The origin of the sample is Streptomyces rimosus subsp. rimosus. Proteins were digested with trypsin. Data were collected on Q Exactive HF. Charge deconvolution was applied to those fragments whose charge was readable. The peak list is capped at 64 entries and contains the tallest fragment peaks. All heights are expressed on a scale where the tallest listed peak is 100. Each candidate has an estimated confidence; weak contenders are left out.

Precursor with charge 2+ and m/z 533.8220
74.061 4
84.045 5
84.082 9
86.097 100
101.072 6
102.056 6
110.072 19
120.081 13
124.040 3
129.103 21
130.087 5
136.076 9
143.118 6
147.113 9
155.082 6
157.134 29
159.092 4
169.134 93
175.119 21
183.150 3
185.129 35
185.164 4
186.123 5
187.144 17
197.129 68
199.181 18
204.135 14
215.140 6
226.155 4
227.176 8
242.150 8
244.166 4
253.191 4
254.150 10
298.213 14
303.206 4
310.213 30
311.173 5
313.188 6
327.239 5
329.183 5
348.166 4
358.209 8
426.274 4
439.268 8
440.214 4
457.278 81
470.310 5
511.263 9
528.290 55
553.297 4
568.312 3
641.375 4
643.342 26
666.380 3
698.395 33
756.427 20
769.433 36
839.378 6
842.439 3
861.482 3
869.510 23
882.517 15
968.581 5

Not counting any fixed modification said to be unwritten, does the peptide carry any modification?
No.

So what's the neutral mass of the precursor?
That works out to 1065.629 Da: (m/z − 1.00728) × 2.

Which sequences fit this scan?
{"ALLAGIPQQR": "confident, 99%"}

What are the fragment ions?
{"84.045": "immonium Q-NH3", "86.097": "immonium L/I", "101.072": "immonium Q", "157.134": "a2", "175.119": "y1", "185.129": "b2", "242.150": "int. LAG", "298.213": "b3", "426.274": "b5", "511.263": "y4-NH3", "528.290": "y4", "641.375": "y5", "698.395": "y6", "769.433": "y7", "882.517": "y8"}

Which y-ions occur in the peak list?
y1, y4, y5, y6, y7 and y8.

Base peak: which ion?
That's immonium L/I at m/z 86.097, in other words the immonium ion of leucine or isoleucine.

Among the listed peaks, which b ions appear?
b2, b3 and b5.

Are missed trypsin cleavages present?
No missed cleavages.